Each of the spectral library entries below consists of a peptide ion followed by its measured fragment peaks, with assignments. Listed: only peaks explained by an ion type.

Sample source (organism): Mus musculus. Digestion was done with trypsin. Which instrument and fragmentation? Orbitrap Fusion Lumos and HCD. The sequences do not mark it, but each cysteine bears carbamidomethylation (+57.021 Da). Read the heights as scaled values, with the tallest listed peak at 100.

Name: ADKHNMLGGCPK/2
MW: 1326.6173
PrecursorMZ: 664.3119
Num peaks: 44
129.101 51 y1-H2O
147.112 10 y1
226.154 29 y2-H2O
244.128 12 internal DK
244.164 98 y2
252.107 14 internal HN
297.154 9 b3-H2O
315.164 4 b3
359.172 5 internal NML
383.148 8 internal HNM
388.163 4 internal LGGC
404.194 13 y3
424.228 6 a4
434.212 56 b8++
452.223 7 b4
461.216 13 y4
496.232 7 internal HNML
498.721 6 y9-NH3++
507.234 82 y9++
511.243 6 internal KHNM
518.236 53 y5
538.270 4 a5
549.237 5 b5-NH3
566.265 10 b5
571.281 39 y10++
628.794 7 y11++
631.320 44 y6
655.307 14 prec-H2O++
655.804 21 prec-NH3++
679.294 5 b6-H2O
680.285 4 b6-NH3
697.304 11 b6
762.359 51 y7
793.365 4 b7-NH3
810.387 17 b7
859.375 8 y8-NH3
867.412 4 b8
876.401 100 y8
924.427 6 b9
996.435 4 y9-NH3
1013.458 69 y9
1056.463 5 a10
1067.438 8 b10-NH3
1084.458 22 b10
Estimated confidence: high, 99%